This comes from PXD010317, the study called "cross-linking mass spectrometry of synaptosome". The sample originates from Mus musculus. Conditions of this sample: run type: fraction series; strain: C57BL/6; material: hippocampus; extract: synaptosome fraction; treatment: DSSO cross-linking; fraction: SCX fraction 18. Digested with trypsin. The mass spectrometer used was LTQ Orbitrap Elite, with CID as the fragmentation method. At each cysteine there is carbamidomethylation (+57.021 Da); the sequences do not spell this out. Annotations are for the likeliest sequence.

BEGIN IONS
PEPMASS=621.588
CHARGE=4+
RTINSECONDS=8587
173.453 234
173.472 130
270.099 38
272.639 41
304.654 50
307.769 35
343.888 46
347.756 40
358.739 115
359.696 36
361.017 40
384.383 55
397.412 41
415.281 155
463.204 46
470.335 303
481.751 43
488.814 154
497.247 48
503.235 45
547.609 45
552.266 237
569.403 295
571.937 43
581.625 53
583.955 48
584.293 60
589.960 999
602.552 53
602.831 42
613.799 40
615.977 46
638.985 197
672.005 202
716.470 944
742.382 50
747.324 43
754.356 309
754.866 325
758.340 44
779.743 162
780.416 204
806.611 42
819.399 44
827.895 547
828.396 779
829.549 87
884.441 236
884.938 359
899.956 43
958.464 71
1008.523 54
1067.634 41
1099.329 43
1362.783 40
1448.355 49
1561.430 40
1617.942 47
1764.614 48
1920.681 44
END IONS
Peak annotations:
mz,ion
470.335,y4
569.403,y5
716.470,y6
358.739,y6(2+)
829.549,y7
415.281,y7(2+)
488.814,y8(2+)
1617.942,y15
754.356,b15(2+)
827.895,b16(2+)
552.266,b16(3+)
884.441,b17(2+)
589.960,b17(3+)
638.985,b18(3+)
672.005,b19(3+)
779.743,b22(3+)
828.396,b16(2+) M+1
884.938,b17(2+) M+1
Best match: EGSLHARDPVGGTTEFLFVPLIK
Confidence: 90%
Other possibilities: none close
Mods: none
Molecular formula: C114H179N29O33
Theoretical neutral mass: 2482.3220 Da
Explained intensity: 70%
Backbone bonds with an ion: 7 of 22
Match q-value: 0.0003
Protein: Ryanodine receptor 2 (Ryr2, E9Q401)
Species: Mus musculus
Measured neutral mass: 2482.323 Da
Order not shown by the fragments: E1-D8, P9-E15, P20-I22